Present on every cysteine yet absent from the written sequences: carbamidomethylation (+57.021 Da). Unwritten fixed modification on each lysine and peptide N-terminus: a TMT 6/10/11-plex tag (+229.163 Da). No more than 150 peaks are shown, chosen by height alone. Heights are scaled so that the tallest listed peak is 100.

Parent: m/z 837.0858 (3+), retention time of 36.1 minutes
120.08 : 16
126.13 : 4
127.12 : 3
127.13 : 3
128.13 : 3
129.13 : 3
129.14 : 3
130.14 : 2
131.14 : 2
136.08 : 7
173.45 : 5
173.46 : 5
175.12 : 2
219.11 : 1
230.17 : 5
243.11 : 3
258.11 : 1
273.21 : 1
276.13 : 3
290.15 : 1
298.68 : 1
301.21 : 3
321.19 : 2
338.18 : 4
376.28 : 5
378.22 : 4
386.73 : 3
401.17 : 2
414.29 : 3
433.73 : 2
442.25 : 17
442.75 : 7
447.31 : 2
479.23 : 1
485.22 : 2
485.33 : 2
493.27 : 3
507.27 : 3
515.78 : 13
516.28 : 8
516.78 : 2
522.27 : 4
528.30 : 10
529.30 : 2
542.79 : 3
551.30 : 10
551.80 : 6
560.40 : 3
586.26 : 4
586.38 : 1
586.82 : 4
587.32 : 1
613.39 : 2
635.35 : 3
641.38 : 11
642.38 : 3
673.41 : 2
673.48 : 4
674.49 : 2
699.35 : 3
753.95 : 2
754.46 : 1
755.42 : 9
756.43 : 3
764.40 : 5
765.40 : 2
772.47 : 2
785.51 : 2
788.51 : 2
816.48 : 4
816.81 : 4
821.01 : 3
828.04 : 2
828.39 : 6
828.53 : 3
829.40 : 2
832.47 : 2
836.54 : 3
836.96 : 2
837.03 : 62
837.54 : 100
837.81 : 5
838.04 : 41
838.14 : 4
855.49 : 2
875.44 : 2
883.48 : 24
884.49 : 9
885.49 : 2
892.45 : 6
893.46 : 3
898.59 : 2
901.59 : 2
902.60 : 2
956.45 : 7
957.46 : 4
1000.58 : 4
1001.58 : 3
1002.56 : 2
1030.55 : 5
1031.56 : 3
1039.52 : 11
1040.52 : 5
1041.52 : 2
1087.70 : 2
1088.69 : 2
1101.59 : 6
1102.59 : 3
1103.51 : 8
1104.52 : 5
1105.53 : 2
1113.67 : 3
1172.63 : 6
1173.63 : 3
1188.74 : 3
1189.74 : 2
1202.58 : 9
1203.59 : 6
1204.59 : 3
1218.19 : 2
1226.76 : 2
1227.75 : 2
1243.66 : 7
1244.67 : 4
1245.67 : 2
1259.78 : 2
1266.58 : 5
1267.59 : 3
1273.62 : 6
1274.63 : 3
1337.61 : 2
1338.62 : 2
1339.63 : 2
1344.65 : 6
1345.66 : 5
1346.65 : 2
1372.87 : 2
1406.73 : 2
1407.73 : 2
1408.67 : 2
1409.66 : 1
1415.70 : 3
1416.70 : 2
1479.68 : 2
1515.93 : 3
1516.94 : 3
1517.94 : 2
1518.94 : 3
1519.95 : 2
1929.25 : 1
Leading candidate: PSNINQFAAAYFQELTM(ox)YR [secure, 99%]
Mods: oxidation on M17 | Precursor error: +1.8 ppm | Species: Homo sapiens | Neutral mass: 2508.236 Da | Cleavage: one end was not made by the enzyme | Residues the ladder does not order: P1-N3
Peaks accounted for: 175.12 = y_1, 338.18 = y_2, 485.22 = y_3, 243.11 = y_3^2, 586.26 = y_4, 699.35 = y_5, 828.39 = y_6, 956.45 = y_7, 1103.51 = y_8, 1266.58 = y_9, 1337.61 = y_10, 1408.67 = y_11, 1479.68 = y_12, 528.30 = b_3, 641.38 = b_4, 755.42 = b_5, 883.48 = b_6, 1030.55 = b_7, 1101.59 = b_8, 1172.63 = b_9, 1243.66 = b_10, 1406.73 = b_11, 522.27 = y_4-CH4SO, 635.35 = y_5-CH4SO, 764.40 = y_6-CH4SO, 892.45 = y_7-CH4SO, 1039.52 = y_8-CH4SO, 1202.58 = y_9-CH4SO, 1273.62 = y_10-CH4SO, 1344.65 = y_11-CH4SO, 1415.70 = y_12-CH4SO, 613.39 = a_4, 855.49 = a_6, 290.15 = int(FAA), 120.08 = immonium F, 136.08 = immonium Y, 230.17 = tag ion, 126.13 = reporter ion, 127.12 = reporter ion, 127.13 = reporter ion, 128.13 = reporter ion, 129.13 = reporter ion, 129.14 = reporter ion, 130.14 = reporter ion, 131.14 = reporter ion, 529.30 = b_3 M+1, 642.38 = b_4 M+1, 756.43 = b_5 M+1, 765.40 = y_6-CH4SO M+1, 829.40 = y_6 M+1, 884.49 = b_6 M+1, 885.49 = b_6 M+2, 893.46 = y_7-CH4SO M+1, 957.46 = y_7 M+1, 1031.56 = b_7 M+1, 1040.52 = y_8-CH4SO M+1, 1041.52 = y_8-CH4SO M+2, 1102.59 = b_8 M+1, 1104.52 = y_8 M+1, 1105.53 = y_8 M+2, 1173.63 = b_9 M+1, 1203.59 = y_9-CH4SO M+1, 1204.59 = y_9-CH4SO M+2, 1244.67 = b_10 M+1, 1245.67 = b_10 M+2, 1267.59 = y_9 M+1, 1274.63 = y_10-CH4SO M+1, 1338.62 = y_10 M+1, 1339.63 = y_10 M+2, 1345.66 = y_11-CH4SO M+1, 1346.65 = y_11-CH4SO M+2, 1407.73 = b_11 M+1, 1409.66 = y_11 M+1, 1416.70 = y_12-CH4SO M+1

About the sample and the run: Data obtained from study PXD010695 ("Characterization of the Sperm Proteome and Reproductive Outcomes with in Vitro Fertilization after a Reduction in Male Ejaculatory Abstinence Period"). The sample material stems from Homo sapiens. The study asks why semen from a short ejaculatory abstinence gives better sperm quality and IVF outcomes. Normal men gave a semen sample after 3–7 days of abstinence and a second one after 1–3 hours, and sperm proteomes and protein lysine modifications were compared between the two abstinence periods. Conditions of this sample: material: sperm from semen; clinical group: normal. Proteins were subjected to digestion with trypsin. These are HCD spectra acquired on Orbitrap Fusion.